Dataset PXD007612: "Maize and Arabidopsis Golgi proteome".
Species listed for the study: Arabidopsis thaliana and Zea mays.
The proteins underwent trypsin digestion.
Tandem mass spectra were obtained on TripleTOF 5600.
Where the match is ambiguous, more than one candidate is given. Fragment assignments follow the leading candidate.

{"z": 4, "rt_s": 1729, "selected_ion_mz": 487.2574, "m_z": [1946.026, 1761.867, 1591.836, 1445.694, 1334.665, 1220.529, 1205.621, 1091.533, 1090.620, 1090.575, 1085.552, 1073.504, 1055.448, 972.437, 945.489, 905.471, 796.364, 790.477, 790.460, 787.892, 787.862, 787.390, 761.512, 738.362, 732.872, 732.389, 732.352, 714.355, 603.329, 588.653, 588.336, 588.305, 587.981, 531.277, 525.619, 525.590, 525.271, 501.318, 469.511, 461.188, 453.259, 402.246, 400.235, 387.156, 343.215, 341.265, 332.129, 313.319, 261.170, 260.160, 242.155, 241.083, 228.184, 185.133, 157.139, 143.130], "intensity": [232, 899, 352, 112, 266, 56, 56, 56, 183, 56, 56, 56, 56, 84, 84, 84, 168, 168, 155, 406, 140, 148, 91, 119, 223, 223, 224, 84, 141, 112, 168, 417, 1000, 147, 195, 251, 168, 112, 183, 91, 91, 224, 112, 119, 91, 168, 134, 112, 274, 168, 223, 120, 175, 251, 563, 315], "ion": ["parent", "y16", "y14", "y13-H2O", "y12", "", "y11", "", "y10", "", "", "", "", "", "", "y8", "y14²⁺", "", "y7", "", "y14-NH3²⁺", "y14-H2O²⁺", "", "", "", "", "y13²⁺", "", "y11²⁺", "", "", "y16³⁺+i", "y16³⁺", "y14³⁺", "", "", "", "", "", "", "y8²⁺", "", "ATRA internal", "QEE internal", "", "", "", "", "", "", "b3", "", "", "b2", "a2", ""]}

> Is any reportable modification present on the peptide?
No modifications to list.

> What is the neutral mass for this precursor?
A neutral mass of 1945.000 Da follows from (m/z − 1.00728) × 4.

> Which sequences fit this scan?
* ALGLQEEDGKDATRAFPK | 0.99

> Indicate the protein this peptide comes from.
Lipase (LIP_6, A0A3L6D913, Zea mays), residues 351 to 368 (shared; other genes: 1).

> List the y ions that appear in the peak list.
y7, y8, y10, y11, y12, y13, y14 and y16.